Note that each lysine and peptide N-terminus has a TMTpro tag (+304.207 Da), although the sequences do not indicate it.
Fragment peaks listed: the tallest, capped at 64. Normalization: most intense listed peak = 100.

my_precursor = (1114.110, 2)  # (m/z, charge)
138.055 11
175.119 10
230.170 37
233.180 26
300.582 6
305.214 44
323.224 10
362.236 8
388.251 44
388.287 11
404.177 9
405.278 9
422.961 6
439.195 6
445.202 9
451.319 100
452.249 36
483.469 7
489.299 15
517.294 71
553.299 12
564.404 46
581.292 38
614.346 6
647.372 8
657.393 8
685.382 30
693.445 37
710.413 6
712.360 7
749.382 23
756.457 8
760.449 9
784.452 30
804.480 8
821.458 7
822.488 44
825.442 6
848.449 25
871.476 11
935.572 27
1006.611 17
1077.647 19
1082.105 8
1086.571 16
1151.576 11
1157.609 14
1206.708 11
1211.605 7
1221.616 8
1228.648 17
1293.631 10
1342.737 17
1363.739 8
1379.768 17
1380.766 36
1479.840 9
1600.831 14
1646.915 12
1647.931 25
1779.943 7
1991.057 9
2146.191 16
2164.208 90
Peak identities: 451.319 -> y1 +K, 564.404 -> y2 +L, 693.445 -> y3 +E, 822.488 -> y4 +E, 935.572 -> y5 +I, 1006.611 -> y6 +A, 1077.647 -> y7 +A, 1379.768 -> y10 +SSQ, 1646.915 -> y13 +PAV, 452.249 -> b1 +M[+15.9949], 581.292 -> b2 +E, 749.382 -> b4 +PA, 848.449 -> b5 +V, 1221.616 -> b9, 804.480 -> y4-H2O, 517.294 -> b2-CH4SO, 614.346 -> b3-CH4SO, 685.382 -> b4-CH4SO, 784.452 -> b5-CH4SO, 1086.571 -> b8-CH4SO, 1157.609 -> b9-CH4SO, 1228.648 -> b10-CH4SO, 553.299 -> a2, 1082.105 -> p-CH4SO 2+, 305.214 -> cleaved tag
Sequence: M[+15.9949]EPAVSSQAAIEELK (0.99)
Modified residues: oxidation on M1 | Bonds covered: 11 of 14 | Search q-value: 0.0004 | Precursor neutral mass: 2226.205 Da | Order not fixed by the main ion series: P3-A4, S6-Q8

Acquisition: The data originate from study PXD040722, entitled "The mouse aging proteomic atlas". Material from Mus musculus was analysed. Recorded for this sample: strain: C57BL/6J; genotype: wild type; mixed in run: ages 6, 15, 24 and 30 months. Peptides were produced with trypsin as the protease. Spectrometer: Orbitrap Fusion Lumos.